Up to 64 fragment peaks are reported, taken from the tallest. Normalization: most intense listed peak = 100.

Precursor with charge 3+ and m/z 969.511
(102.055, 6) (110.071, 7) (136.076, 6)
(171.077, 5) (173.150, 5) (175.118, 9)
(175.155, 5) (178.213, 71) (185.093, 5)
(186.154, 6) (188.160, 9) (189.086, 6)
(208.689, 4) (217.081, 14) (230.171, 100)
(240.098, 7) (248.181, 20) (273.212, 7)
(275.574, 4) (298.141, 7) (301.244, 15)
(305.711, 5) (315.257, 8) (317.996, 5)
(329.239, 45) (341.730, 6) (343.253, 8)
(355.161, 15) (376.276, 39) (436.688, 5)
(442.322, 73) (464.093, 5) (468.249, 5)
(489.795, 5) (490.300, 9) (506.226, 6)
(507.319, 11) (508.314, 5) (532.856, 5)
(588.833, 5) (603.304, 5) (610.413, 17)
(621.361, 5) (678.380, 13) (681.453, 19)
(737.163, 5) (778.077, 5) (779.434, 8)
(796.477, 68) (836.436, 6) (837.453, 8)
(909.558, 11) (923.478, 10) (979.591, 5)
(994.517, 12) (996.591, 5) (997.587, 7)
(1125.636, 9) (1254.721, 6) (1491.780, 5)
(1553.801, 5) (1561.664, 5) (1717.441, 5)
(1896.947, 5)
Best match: (+229.16)-VIPAADLSEQISTAGTEASGTGNMK(+229.16)
Estimated probability: 99%
Other candidates: none found
PTMs: a TMT 6/10/11-plex tag on the N-terminus and a TMT 6/10/11-plex tag on K25; Elemental formula: C117[13C]8H210N30[15N]2O44S; Theoretical neutral mass: 2905.5108 Da; Matched intensity: 61%; Bonds covered: 15 of 24; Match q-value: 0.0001; Observed mass: 2905.511 Da; Order taken from the database: P3-A4, Q10-E17, S19-G20
What each peak is:
imm E 102.055
internal ST-H2O 171.077
internal ST 189.086
internal SE 217.081
tag ion 230.171
a1 301.244
b1 329.239
internal PAAD 355.161
y1 376.276
b2 442.322
internal PAADL 468.249
y2 507.319
b4 610.413
y3 621.361
y4 678.380
b5 681.453
y5 779.434
b6 796.477
b7 909.558
y7 923.478
y8 994.517
b8 996.591
b9 1125.636

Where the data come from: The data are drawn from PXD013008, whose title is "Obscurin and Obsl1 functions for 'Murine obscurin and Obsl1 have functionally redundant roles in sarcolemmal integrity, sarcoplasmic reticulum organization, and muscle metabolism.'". Biological source: Mus musculus. Sample conditions: run type: fraction series; material: soleus muscle. Digestion of the proteins employed trypsin. Acquired on LTQ Orbitrap Elite with HCD.